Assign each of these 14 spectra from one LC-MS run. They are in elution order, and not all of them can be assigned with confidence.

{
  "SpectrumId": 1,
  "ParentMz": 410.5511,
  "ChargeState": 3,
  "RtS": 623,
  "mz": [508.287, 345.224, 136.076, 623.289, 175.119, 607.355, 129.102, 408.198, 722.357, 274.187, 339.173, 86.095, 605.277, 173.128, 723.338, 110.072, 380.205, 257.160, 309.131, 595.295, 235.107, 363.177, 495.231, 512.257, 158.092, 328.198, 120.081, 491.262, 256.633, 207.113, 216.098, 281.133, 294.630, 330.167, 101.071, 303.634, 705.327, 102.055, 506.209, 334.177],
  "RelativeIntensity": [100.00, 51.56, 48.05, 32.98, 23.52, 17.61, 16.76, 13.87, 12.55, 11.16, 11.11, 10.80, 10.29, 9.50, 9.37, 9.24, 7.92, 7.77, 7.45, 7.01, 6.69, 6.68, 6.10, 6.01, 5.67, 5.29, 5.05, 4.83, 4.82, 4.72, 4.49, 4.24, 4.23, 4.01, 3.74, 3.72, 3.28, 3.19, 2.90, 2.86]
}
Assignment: GGGHVSQVYAVR - secure
Mass error: +0.2 ppm; Bond coverage: 8 of 11; Species: Sordaria macrospora; Residues whose order the peaks leave open: G1-H4
Fragment assignments:
y1 175.119
y2 274.187
y3 345.224
y4 508.287
y5 607.355
b4 309.131
b5 408.198
b6 495.231
b7 623.289
b8 722.357
y1-NH3 158.092
y2-NH3 257.160
y3-NH3 328.198
y4-NH3 491.262
b7-H2O 605.277
b7-NH3++ 303.634
b8-NH3 705.327
a4 281.133
a5 380.205
a7 595.295
int YA-CO 207.113
int SQ 216.098
int YA 235.107
int VYA 334.177
immonium Q 101.071
immonium H 110.072
immonium Y 136.076

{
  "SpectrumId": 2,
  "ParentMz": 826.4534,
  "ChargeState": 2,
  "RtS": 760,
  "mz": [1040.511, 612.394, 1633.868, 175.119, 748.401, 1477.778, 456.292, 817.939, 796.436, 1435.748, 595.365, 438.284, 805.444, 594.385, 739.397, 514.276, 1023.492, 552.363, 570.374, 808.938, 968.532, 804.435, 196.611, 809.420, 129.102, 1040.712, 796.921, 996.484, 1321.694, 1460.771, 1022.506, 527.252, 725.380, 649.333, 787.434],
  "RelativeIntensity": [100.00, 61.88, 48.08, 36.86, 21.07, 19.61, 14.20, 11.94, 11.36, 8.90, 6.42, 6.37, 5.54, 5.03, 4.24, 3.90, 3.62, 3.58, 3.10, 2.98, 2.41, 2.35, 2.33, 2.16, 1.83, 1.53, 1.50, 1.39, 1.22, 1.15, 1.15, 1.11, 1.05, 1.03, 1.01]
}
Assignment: AATNRPNSIDPALRR - probable
Mass error: +0.5 ppm; Bond coverage: 5 of 14; Species: Sordaria macrospora; Residues whose order the peaks leave open: A1-R5, P6-N7, S8-D10, P11-L13
Fragment assignments:
y1 175.119
y5 612.394
b5 514.276
b7 725.380
b10 1040.511
b13 1321.694
b14 1477.778
b14++ 739.397
y5-NH3 595.365
b10-H2O 1022.506
b10-NH3 1023.492
b14-NH3 1460.771
precursor-NH3++ 817.939
int PALR 438.284

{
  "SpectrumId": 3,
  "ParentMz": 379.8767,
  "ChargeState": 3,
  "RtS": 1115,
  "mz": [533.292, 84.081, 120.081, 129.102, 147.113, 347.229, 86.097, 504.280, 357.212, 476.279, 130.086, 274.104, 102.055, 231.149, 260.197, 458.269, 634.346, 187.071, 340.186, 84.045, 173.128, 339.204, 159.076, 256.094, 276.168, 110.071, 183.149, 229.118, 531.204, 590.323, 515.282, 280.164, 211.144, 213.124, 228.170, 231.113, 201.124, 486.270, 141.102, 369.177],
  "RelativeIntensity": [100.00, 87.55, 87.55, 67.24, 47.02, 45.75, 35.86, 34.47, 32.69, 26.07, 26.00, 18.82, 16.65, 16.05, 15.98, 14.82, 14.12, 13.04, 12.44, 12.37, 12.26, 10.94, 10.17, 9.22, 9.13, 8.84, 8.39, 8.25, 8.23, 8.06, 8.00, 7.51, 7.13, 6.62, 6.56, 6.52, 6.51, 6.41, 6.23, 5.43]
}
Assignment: KVEFTGESLK - secure
Mass error: +0.5 ppm; Bond coverage: 7 of 9; Species: Sordaria macrospora; Residues whose order the peaks leave open: K1-V2, G6-E7
Fragment assignments:
y1 147.113
y2 260.197
y3 347.229
y5 533.292
y6 634.346
b2 228.170
b3 357.212
b4 504.280
y1-H2O 129.102
y1-NH3 130.086
y5-H2O 515.282
b2-NH3 211.144
b3-H2O 339.204
b3-NH3 340.186
b4-H2O 486.270
int TG 159.076
int SL-CO 173.128
int GE 187.071
int SL 201.124
int VE 229.118
int GES-H2O 256.094
int GES 274.104
immonium E-H2O 84.045
immonium K-NH3 84.081
immonium L/I 86.097
immonium E 102.055
immonium F 120.081

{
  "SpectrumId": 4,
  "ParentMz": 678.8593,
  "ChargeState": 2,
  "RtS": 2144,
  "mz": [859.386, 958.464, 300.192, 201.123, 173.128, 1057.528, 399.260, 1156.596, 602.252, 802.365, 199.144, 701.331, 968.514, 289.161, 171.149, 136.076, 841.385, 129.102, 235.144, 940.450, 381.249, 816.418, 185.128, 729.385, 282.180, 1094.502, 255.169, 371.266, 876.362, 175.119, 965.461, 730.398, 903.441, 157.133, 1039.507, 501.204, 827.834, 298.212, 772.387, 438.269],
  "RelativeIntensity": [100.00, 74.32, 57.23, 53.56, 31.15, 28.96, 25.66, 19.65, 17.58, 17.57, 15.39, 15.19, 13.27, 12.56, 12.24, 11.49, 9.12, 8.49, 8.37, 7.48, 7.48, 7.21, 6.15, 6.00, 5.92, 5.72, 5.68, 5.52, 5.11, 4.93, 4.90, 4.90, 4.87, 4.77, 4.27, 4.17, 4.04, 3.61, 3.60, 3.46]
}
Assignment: TVVVVGTVTD(-18.01)DNR - uncertain or TVVVVGTVTDD(-18.01)NR - uncertain
Species: Sordaria macrospora
Fragment assignments for the leading candidate:
y1 175.119
y2 289.161
y4 501.204
y5 602.252
y7 802.365
y8 859.386
y9 958.464
y10 1057.528
y11 1156.596
b2 201.123
b3 300.192
b4 399.260
y8-H2O 841.385
y9-H2O 940.450
y10-H2O 1039.507
b3-H2O 282.180
b4-H2O 381.249
a2 173.128
a4 371.266
int VV-CO 171.149
int VV 199.144
int VVV 298.212

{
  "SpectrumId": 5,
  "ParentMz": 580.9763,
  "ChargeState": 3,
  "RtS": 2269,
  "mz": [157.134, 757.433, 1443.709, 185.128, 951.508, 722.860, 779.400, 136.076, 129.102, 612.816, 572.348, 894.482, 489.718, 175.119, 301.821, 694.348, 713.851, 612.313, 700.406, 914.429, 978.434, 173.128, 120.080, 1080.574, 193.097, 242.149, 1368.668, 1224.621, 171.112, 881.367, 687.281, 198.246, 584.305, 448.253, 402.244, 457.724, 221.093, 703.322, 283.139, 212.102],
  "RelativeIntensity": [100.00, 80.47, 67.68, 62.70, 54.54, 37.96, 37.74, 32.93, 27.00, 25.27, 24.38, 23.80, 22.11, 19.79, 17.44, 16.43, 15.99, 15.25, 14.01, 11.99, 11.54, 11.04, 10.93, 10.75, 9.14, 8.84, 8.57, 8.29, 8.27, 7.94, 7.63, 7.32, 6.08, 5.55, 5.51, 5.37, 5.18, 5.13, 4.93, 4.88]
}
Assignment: ALIGYGSQGHGQGLNLR - secure
Mass error: +0.2 ppm; Bond coverage: 10 of 16; Species: Sordaria macrospora; Residues whose order the peaks leave open: A1-L2, G4-Y5, G6-Q8, G13-L14, N15-L16
Fragment assignments:
y1 175.119
y3 402.244
y5 572.348
y6 700.406
y7 757.433
y8 894.482
y9 951.508
y12++ 612.313
y14 1443.709
b2 185.128
y13-H2O 1368.668
y14-NH3++ 713.851
a2 157.134
int IG 171.112
int GY-CO 193.097
int GY 221.093
immonium Y 136.076

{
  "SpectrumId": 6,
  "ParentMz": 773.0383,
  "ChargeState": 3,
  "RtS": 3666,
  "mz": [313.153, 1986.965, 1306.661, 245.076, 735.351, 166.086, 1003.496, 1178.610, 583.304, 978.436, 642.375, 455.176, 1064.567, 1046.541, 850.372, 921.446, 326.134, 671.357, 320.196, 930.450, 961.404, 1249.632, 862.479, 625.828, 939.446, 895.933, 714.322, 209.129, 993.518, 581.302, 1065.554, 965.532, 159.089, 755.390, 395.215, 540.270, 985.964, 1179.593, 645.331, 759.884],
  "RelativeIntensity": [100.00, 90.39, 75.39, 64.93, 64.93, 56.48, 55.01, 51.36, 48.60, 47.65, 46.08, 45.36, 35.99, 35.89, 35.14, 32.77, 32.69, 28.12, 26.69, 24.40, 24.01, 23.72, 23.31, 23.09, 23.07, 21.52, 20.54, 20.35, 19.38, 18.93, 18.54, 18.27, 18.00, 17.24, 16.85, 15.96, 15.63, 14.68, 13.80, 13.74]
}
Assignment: HTRPGLLSMANAGPNTNGSQFF - probable
Mass error: -6.0 ppm; Bond coverage: 9 of 21; Species: Sordaria macrospora; Residues whose order the peaks leave open: H1-R3, P4-S8, P14-Q20
Fragment assignments:
y1 166.086
y2 313.153
b3 395.215
b8 862.479
b9 993.518
b10 1064.567
b11 1178.610
b12 1249.632
b13 1306.661
b10-H2O 1046.541
b11-NH3++ 581.302
b13-NH3++ 645.331
b19-NH3++ 930.450
b20-H2O 1986.965
a9 965.532

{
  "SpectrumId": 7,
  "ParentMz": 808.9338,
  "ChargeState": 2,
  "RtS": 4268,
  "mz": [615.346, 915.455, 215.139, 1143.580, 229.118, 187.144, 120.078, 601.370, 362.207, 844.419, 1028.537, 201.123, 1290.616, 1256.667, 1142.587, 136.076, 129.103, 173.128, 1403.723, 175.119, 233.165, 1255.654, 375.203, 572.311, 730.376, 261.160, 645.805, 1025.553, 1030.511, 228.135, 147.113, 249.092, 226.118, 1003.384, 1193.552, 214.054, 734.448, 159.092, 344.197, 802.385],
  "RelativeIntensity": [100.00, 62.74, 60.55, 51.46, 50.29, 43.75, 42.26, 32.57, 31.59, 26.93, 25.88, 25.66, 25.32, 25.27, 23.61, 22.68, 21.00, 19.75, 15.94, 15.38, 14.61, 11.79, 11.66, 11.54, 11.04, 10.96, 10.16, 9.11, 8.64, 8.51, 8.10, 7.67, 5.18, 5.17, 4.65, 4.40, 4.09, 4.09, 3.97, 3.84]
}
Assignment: TLFLNLANDPTIER - secure
Mass error: -2.4 ppm; Bond coverage: 9 of 13; Species: Sordaria macrospora; Residues whose order the peaks leave open: T1-L2, P10-E13
Fragment assignments:
y1 175.119
y5 615.346
y6 730.376
y7 844.419
y8 915.455
y9 1028.537
y10 1142.587
y11 1255.654
b2 215.139
b3 362.207
b3-H2O 344.197
b5-NH3 572.311
a2 187.144
int LN 228.135
int LF-CO 233.165
int LF 261.160
int FLN 375.203

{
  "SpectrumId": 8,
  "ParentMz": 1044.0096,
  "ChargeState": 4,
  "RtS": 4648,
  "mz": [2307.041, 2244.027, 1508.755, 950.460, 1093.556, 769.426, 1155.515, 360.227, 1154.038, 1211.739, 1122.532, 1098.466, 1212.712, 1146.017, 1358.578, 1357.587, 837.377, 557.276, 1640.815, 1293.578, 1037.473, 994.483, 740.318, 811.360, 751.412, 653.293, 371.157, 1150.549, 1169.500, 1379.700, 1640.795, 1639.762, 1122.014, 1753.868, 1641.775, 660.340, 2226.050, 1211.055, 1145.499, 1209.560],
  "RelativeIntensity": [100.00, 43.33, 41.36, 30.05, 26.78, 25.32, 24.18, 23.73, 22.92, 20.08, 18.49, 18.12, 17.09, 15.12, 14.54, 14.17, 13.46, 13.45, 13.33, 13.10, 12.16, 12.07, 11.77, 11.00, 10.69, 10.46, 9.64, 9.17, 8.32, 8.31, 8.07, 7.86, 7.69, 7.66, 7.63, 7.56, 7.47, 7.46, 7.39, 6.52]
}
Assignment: VIFLEDYNVSKAEMIIPASDISEHISTAGTEASGTSNM(+15.99)K at M+1 - probable
Bond coverage: 12 of 38; Species: Sordaria macrospora; Residues whose order the peaks leave open: V1-F3, L4-N8, S10-A12, M14-I16, P17-I25, S26-T27, G29-E31, G34-K39
Fragment assignments:
y6 653.293
y7 740.318
y8 811.360
y11 1098.466
y12 1169.500
y14 1357.587
y23 2307.041
y23++ 1154.038
b3 360.227
b8 994.483
b9 1093.556
b12 1379.700
b13 1508.755
y14-CH4SO 1293.578
y23-CH4SO++ 1122.014
y23-NH3++ 1145.499
int PASD 371.157
y14 13C 1358.578

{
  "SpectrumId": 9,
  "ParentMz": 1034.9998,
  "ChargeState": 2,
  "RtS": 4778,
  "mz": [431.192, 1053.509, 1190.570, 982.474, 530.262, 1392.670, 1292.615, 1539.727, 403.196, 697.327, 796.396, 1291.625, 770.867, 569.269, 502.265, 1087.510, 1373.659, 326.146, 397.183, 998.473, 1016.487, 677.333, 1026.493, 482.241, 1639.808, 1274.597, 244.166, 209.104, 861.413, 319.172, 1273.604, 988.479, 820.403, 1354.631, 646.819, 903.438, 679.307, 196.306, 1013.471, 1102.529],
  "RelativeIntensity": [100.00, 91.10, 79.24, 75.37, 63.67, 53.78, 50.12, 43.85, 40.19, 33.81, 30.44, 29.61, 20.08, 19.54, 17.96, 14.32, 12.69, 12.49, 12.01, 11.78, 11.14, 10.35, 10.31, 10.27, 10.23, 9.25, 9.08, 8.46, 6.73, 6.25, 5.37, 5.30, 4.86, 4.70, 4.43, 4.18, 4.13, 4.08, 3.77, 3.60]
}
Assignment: LN(-17.03)GYVFTTHAWVQSYGSR - favoured
Fragment assignments:
y3 319.172
y4 482.241
y5 569.269
y6 697.327
y7 796.396
y8 982.474
y9 1053.509
y10 1190.570
y11 1291.625
y12 1392.670
y13 1539.727
b4 431.192
b5 530.262
b6 677.333
b9 1016.487
b10 1087.510
b11 1273.604
y6-H2O 679.307
y11-NH3 1274.597
b8-H2O 861.413
b9-H2O 998.473
a4 403.196
a5 502.265
precursor-NH3++ 1026.493
int HA 209.104

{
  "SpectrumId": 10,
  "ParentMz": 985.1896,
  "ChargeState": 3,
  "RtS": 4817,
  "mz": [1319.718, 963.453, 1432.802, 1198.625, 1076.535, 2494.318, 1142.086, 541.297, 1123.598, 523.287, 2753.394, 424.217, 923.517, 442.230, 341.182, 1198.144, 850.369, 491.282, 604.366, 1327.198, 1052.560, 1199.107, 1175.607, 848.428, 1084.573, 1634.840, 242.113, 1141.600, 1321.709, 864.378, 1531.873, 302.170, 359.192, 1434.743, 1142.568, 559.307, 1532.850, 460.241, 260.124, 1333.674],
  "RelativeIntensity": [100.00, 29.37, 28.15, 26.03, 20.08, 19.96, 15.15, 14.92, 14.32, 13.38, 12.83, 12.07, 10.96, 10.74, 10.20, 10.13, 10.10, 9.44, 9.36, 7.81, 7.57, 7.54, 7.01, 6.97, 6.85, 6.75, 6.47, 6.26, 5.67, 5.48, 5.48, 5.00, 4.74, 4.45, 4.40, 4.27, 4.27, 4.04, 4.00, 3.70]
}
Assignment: SLTGTVIDSGD(-18.01)GVTHVIPVAEGYVIGSSIK - outside chance or SLTGTVID(-18.01)SGDGVTHVIPVAEGYVIGSSIK - outside chance
Fragment assignments for the leading candidate:
y5 491.282
y6 604.366
y9 923.517
y10 1052.560
y11 1123.598
y13 1319.718
y14 1432.802
y15 1531.873
y25 2494.318
b3 302.170
b4 359.192
b5 460.241
b6 559.307
b17 1634.840
b24++ 1175.607
b4-H2O 341.182
b5-H2O 442.230
b6-H2O 541.297
int TGT-H2O 242.113
int TGT 260.124

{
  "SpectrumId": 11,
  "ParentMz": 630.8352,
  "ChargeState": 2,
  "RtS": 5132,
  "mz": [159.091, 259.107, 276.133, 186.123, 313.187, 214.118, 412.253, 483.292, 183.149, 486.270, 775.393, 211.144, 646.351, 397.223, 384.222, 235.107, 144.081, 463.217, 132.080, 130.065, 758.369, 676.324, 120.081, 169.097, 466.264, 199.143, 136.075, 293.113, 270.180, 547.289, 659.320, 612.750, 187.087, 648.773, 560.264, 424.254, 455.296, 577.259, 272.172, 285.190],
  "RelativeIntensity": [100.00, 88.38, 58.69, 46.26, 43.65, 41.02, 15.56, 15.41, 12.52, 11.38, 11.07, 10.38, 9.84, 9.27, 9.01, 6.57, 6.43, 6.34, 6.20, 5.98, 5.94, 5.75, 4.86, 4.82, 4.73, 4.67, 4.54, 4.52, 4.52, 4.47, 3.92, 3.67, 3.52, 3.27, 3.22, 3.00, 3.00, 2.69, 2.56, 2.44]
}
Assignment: NVVVAYEPIWA - secure
Mass error: +0.7 ppm; Bond coverage: 7 of 10; Species: Sordaria macrospora; Residues whose order the peaks leave open: N1-V2, P8-I9, W10-A11
Fragment assignments:
y2 276.133
y4 486.270
b2 214.118
b3 313.187
b4 412.253
b5 483.292
b6 646.351
b7 775.393
b5-NH3 466.264
b7-NH3 758.369
a2 186.123
a3 285.190
a5 455.296
int PI-CO 183.149
int VV 199.143
int PI 211.144
int AY 235.107
int VVA 270.180
int YE 293.113
int PIW 397.223
int VAYE 463.217
immonium Y 136.075
immonium W 159.091

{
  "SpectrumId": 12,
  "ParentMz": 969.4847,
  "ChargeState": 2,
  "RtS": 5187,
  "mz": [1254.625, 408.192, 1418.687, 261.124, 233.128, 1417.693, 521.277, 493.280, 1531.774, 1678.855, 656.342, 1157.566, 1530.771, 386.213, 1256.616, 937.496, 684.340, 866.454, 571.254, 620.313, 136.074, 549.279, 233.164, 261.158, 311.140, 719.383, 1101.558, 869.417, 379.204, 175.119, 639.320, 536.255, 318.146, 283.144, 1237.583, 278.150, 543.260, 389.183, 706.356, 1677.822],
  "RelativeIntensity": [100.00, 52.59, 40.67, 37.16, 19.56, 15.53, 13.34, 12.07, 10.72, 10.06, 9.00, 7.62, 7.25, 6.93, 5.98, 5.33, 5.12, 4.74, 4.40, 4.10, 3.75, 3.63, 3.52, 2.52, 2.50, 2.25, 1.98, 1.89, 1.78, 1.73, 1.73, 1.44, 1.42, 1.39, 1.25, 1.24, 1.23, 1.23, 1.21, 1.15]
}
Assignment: PYFIYPGYAFVAYPNR - secure
Mass error: +1.9 ppm; Bond coverage: 12 of 15; Species: Sordaria macrospora; Residues whose order the peaks leave open: P1-Y2, G7-Y8, P14-N15
Fragment assignments:
y1 175.119
y3 386.213
y4 549.279
y5 620.313
y6 719.383
y7 866.454
y8 937.496
y10 1157.566
y11 1254.625
y12 1417.693
y13 1530.771
y14 1677.822
b2 261.124
b3 408.192
b4 521.277
b5 684.340
y11-NH3 1237.583
a2 233.128
a4 493.280
a5 656.342
int FI-CO 233.164
int FI 261.158
int YF-CO 283.144
int YF 311.140
int YPG 318.146
int PGYA 389.183
immonium Y 136.074
y13 13C 1531.774

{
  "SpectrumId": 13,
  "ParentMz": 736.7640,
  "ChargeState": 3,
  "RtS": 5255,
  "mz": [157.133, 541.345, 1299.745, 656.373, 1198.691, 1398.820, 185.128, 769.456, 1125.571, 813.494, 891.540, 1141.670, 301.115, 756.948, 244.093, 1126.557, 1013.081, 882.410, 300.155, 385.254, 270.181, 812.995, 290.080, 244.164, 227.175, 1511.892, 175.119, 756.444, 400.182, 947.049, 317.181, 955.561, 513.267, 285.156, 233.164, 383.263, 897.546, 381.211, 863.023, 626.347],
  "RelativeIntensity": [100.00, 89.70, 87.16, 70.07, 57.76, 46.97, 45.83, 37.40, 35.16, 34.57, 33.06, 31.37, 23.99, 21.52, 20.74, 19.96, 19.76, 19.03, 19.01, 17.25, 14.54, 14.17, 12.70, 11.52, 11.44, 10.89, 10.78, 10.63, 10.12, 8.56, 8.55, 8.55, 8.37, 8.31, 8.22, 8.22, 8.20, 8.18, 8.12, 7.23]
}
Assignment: ALDQGVLLVTGPFKIN(+0.98)GVPLR - secure
Mass error: +1.1 ppm; Bond coverage: 14 of 20; Residues whose order the peaks leave open: A1-L2, Q4-V6, P12-F13, G17-V18, P19-L20
Fragment assignments:
y1 175.119
y3 385.254
y5 541.345
y6 656.373
y7 769.456
y8 897.546
y10 1141.670
y11 1198.691
y12 1299.745
y13 1398.820
y14 1511.892
y14++ 756.444
y15++ 812.995
b2 185.128
b3 300.155
b9-H2O 891.540
a2 157.133
int LL 227.175
int DQ 244.093
int GVL 270.181
int QGV 285.156
int DQG 301.115
int GVLL 383.263
int DQGV 400.182

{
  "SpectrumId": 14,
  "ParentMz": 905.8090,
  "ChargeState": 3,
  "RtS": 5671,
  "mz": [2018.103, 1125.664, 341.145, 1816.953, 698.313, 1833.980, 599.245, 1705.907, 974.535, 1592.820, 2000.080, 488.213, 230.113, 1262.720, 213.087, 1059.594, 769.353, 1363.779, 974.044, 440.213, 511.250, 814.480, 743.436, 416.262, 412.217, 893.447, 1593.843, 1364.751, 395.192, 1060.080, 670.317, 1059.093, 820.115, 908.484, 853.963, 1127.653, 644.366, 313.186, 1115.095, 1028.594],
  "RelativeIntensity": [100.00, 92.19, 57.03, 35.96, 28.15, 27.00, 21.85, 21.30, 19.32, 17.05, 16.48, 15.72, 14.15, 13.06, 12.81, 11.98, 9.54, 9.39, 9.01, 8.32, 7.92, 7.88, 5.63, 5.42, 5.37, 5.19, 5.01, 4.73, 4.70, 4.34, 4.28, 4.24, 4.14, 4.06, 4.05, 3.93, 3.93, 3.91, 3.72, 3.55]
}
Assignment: (-18.01)-EFPDQVAIQLNDTHPTLAVVELQR - favoured
Fragment assignments:
y3 416.262
y5 644.366
y6 743.436
y7 814.480
y9 1028.594
y10 1125.664
y11 1262.720
y12 1363.779
y14 1592.820
y15 1705.907
y16 1833.980
y17++ 974.044
y18 2018.103
y19++ 1059.093
b5 599.245
b6 698.313
b7 769.353
y16-NH3 1816.953
y16-H2O++ 908.484
y18-H2O 2000.080
a6 670.317
int PD 213.087
int AIQ 313.186
int PDQ 341.145
int PDQV 440.213
int FPDQ 488.213
int PDQVA 511.250

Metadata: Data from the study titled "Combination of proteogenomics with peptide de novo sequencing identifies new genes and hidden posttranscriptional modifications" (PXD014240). The sample under study is from Sordaria macrospora. Sample details: strain: R19027 (wild type); genotype: wild type; genome: PRJNA391581; material: mycelium; time: 7 days; medium: BMM liquid medium; method: trypsin digestion, pH 8. Proteins were cut into peptides with trypsin.